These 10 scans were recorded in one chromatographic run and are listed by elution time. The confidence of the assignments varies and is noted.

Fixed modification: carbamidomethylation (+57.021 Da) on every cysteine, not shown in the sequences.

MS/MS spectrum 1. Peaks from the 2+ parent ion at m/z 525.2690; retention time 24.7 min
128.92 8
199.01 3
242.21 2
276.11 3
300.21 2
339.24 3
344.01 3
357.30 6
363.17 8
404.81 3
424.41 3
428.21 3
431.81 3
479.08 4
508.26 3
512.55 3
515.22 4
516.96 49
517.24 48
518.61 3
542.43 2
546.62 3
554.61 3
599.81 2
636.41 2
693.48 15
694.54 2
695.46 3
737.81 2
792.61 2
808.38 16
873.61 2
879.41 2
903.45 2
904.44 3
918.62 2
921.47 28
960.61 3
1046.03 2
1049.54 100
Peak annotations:
- prec-17^2, 517.24
- y(8), 921.47
- y(7), 808.38
- y(6), 693.48
- y(3), 363.17
- b(3), 357.30
- y(8)-17, 904.44
- b(3)-18, 339.24
- y(2), 276.11
- y(7)^2, 404.81
- y(5), 636.41
- b(2), 242.21
- y(6) M+1, 694.54
Match: KLDGICSEK
Probability correct: 0.98

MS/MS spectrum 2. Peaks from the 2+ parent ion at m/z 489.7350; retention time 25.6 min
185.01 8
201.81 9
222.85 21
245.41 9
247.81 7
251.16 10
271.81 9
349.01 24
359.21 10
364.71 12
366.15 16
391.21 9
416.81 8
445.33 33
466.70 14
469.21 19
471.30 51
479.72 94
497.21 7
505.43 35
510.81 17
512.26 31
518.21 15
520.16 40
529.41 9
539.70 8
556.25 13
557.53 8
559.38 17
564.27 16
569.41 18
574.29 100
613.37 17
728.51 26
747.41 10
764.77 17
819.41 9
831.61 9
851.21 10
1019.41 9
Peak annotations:
- y(4), 512.26
- y(6), 728.51
- y(5), 613.37
- b(3), 366.15
- y(6)^2, 364.71
- b(2), 251.16
- y(4)-18^2, 247.81
Match: SYDTSHLR
Probability correct: 0.40
Alternative assignments: anything else, 0.60

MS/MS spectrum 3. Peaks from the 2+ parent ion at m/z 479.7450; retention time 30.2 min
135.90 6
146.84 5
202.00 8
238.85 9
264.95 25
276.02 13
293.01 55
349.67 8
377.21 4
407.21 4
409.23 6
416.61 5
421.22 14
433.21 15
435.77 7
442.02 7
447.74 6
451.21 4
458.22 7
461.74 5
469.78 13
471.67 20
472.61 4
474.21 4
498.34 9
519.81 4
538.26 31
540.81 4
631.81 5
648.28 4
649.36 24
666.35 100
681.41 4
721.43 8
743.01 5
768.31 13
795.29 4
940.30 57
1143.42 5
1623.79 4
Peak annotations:
- y(5), 666.35
- b(2), 293.01
- y(4), 538.26
- a(2), 264.95
- b(5) or y(5)-17, 649.36
- prec-17^2, 471.67
- b(3), 421.22
- b(2)-17 or b(4)^2, 276.02
- y(3), 409.23
- y(5)-18, 648.28
- b(6)-17, 795.29
Match: YEKEVYK
Probability correct: 0.95

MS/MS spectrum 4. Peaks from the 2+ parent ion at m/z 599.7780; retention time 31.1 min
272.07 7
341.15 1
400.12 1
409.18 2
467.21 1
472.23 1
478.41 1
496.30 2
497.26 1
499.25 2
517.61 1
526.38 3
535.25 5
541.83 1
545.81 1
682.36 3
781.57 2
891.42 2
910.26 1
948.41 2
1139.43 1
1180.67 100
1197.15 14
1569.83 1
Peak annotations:
- y(2), 272.07
- y(8)^2, 535.25
- y(5), 682.36
- y(8)-18^2, 526.38
- y(3), 409.18
- b(4)-18, 499.25
- b(3)-18, 400.12
Match: EQCVWSHPR
Probability correct: 0.90

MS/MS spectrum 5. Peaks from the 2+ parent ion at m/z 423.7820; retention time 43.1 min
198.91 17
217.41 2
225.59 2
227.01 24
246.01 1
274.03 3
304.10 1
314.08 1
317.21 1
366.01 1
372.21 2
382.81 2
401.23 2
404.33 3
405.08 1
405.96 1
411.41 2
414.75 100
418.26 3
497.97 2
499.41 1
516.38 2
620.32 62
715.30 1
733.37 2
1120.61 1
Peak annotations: no assignments
Match: no reliable match

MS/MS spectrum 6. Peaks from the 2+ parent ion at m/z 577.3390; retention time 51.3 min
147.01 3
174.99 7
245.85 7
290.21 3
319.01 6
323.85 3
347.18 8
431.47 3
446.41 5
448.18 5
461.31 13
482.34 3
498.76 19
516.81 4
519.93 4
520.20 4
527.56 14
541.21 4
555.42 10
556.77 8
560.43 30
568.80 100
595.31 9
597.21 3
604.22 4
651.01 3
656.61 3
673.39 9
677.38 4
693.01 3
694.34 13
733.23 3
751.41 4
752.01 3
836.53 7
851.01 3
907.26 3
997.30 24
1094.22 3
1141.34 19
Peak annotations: no assignments
Match: unknown

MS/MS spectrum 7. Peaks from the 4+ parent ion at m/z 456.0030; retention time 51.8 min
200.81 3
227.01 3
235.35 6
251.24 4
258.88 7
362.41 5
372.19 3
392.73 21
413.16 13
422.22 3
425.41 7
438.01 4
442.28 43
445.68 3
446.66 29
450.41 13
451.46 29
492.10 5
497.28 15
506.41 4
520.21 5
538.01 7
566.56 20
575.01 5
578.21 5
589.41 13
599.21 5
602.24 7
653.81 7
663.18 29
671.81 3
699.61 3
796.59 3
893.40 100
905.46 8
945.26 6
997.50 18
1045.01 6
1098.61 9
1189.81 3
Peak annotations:
- y(11)^3 or y(7)^2, 442.28
- prec-18^4, 451.46
- y(11)^2, 663.18
- y(6)^2, 392.73
- y(8), 997.50
- b(5), 497.28
- b(8)^2, 413.16
- y(9), 1098.61
- y(11)-18^2, 653.81
- b(7)^2, 362.41
- y(14)^2, 796.59
Match: TKAPVPETNVINERPR
Probability correct: 0.90

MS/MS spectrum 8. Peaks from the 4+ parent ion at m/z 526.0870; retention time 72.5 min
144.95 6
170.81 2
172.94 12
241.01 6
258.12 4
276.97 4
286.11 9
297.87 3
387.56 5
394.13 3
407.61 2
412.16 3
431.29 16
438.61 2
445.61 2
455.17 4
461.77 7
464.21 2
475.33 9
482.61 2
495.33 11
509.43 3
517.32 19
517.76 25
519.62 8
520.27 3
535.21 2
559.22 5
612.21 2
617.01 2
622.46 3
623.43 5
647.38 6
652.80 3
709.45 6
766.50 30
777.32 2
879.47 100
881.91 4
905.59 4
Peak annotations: no assignments
Match: none found

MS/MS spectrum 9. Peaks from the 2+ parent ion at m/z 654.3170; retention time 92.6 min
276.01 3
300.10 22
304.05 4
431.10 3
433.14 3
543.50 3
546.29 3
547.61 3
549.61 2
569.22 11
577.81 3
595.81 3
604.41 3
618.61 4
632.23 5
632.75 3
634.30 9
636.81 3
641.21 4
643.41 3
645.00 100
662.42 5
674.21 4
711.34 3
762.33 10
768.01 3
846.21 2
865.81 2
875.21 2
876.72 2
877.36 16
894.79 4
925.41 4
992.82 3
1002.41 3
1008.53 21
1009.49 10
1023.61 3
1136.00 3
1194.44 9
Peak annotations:
- prec-18^2, 645.00
- b(2), 300.10
- y(8), 1008.53
- y(6), 762.33
- y(8) M+1, 1009.49
- y(9), 1194.44
- y(5), 634.30
- b(5), 674.21
- y(2), 304.05
- b(4), 546.29
Match: LWDMKSRSER
Probability correct: 0.70
Alternative assignments: anything else, 0.30

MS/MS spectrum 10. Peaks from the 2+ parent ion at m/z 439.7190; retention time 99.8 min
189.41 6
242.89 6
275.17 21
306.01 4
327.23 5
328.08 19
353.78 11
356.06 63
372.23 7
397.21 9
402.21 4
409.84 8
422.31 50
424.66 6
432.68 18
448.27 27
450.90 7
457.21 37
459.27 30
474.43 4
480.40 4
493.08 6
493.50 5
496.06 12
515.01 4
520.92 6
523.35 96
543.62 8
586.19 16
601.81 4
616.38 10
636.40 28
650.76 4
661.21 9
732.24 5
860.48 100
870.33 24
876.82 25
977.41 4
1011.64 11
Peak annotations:
- y(4), 523.35
- b(3), 356.06
- y(3), 422.31
- b(4), 457.21
- y(5), 636.40
- y(2), 275.17
- a(3), 328.08
- b(5)-18, 586.19
- b(6), 732.24
Match: (pyro)-QMITFQK
Probability correct: 0.85
Alternative assignments: anything else, 0.15

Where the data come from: The sample was prepared from Desulfonema magnum str. Montpellier. Sample conditions: material: cells; medium: benzoate; extract: whole-cell lysate, in-solution tryptic digest (shotgun). Digest: trypsin. Mass spectrometer: Bruker Daltonics amaZon series. Fragment m/z values are accurate only to about 0.5.